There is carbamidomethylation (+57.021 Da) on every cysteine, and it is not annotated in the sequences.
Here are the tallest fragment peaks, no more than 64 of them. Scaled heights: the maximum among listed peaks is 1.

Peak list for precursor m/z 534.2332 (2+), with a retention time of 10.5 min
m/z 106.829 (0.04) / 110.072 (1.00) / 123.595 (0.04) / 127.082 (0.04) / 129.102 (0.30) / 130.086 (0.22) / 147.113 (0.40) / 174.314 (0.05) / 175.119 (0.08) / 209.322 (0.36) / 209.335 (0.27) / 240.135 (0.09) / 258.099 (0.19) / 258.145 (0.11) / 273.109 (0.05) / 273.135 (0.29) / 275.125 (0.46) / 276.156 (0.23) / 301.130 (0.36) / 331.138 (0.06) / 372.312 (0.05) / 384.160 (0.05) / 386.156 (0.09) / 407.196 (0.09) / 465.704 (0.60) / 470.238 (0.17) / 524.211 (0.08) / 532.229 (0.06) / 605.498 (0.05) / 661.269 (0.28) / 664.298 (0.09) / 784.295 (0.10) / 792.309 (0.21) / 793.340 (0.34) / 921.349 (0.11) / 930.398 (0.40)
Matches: {"HHEQEMEK": "99%"}
Elemental formula: C43H66N14O16S | Theoretical neutral mass: 1066.4502 Da | Precursor error: +1.5 ppm | Matched intensity: 69% | From protein: Keratin, type I cytoskeletal 23 (KRT23, Q9C075) | Protein positions: 209-216 | Protein's organism: Homo sapiens | Neutral mass: 1066.452 Da | Order taken from the database: none
Peaks accounted for:
m/z 106.829 (0.04) unknown / 110.072 (1.00) Imm-H / 123.595 (0.04) unknown / 127.082 (0.04) unknown / 129.102 (0.30) y1-H2O / 130.086 (0.22) y1-NH3 / 147.113 (0.40) y1 / 174.314 (0.05) unknown / 175.119 (0.08) unknown / 209.322 (0.36) unknown / 209.335 (0.27) unknown / 240.135 (0.09) unknown / 258.099 (0.19) unknown / 258.145 (0.11) y2-H2O / 273.109 (0.05) unknown / 273.135 (0.29) unknown / 275.125 (0.46) b2 / 276.156 (0.23) y2 / 301.130 (0.36) unknown / 331.138 (0.06) b5++ / 372.312 (0.05) unknown / 384.160 (0.05) unknown / 386.156 (0.09) b3-H2O / 407.196 (0.09) y3 / 465.704 (0.60) y7++ / 470.238 (0.17) unknown / 524.211 (0.08) HEQE internal / 532.229 (0.06) b4 / 605.498 (0.05) unknown / 661.269 (0.28) b5 / 664.298 (0.09) y5 / 784.295 (0.10) unknown / 792.309 (0.21) b6 / 793.340 (0.34) y6 / 921.349 (0.11) b7 / 930.398 (0.40) y7

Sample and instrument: The analysed material came from Homo sapiens. The sample: material: stimulated saliva; extract: LysC and trypsin digest; method: nano-LC C18 reversed phase, Q Exactive HF, top12 DDA HCD. The proteins underwent trypsin digestion. Precursors were fragmented using HCD.